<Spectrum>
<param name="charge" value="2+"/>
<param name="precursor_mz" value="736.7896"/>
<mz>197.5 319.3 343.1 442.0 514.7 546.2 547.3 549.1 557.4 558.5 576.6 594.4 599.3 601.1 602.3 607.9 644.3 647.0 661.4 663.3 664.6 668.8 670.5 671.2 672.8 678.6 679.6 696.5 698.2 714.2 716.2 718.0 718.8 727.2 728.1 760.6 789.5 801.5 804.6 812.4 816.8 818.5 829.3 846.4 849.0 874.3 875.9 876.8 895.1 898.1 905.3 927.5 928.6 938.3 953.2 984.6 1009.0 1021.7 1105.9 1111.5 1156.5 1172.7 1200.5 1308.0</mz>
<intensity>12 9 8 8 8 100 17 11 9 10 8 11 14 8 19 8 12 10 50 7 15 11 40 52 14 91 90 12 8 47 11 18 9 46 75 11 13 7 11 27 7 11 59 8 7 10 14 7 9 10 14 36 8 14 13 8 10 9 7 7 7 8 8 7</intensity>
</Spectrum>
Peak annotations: y4 at 546.2 | y5 +D at 661.4 | y8 +NMD at 1021.7 | b7 at 812.4 | b8 +D at 927.5 | y5-NH3 at 644.3 | b5-NH3 at 549.1 | b6-H3PO4 at 599.3 | b8-H3PO4 at 829.3 | b11-H3PO4 at 1200.5 | b11-H3PO4^2 at 601.1 | precursor-H2O^2 at 728.1 | y4 iso1 at 547.3 | b8 iso1 at 928.6
Plausible peptides:
1) RGS[Phospho]ANMDDGWQR [secure]
Theoretical neutral mass: 1471.5664 Da
Share of listed intensity explained: 35%
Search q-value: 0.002
Order taken from the database: R1-A4, N5-D7, G9-R12

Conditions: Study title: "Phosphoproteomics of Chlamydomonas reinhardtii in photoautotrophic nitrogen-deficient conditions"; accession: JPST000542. Sample details: organism: Chlamydomonas reinhardtii; material: cells; genotype: tar1-1 mutant; medium: photoautotrophic, nitrogen-deficient, air with 5% CO2. Protein digestion was performed with trypsin. Which instrument? LTQ Orbitrap. MS2 resolution: low (0.5 m/z tolerance).